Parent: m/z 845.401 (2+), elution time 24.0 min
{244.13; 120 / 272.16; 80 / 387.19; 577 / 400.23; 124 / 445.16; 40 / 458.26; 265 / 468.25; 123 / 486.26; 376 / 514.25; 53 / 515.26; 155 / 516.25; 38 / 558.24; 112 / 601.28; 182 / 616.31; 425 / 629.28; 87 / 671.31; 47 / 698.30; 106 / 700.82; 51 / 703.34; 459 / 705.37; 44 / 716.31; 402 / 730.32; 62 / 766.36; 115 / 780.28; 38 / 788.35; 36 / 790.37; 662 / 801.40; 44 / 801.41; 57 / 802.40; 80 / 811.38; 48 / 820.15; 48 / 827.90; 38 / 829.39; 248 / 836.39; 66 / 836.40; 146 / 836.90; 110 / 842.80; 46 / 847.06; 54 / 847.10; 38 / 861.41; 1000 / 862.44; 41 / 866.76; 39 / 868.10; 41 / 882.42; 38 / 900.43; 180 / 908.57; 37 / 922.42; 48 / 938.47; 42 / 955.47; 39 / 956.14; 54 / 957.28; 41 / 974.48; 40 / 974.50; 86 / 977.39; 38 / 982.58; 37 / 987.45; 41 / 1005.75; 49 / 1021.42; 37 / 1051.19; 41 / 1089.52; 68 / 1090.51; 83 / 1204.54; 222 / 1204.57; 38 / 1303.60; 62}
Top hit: SALDVDDIASSTDRPQ
Confidence in the match: secure
PTMs: none
Elemental formula: C68H112N20O30
Matched intensity: 79%
Protein match: Peroxisomal bifunctional enzyme (Ehhadh, Q9DBM2)
Residues: 406-421
Taxon: Mus musculus
Neutral mass: 1688.787 Da
Identified fragments:
861.41	y8
790.37	y7
387.19	b4
703.34	y6
616.31	y5
716.31	b7
486.26	b5
458.26	a5
829.39	b8
1204.54	y11
601.28	b6
900.43	b9
515.26	y4
400.23	y3
468.25	b5-H2O
244.13	y2
766.36	y14++
836.90	precursor-NH3++
698.30	b7-H2O
974.50	y9
272.16	b3
1089.52	y10
836.39	precursor-H2O++
1303.60	y12
700.82	y13-H2O++
811.38	b8-H2O
801.40	a8
987.45	b10
445.16	internal DVDD
882.42	b9-H2O

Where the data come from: The sample was prepared from Mus musculus. Recorded for this sample: material: kidney; extract: endogenous peptide extract. No digest: the peptides were measured without adding a protease. Recorded on timsTOF HT.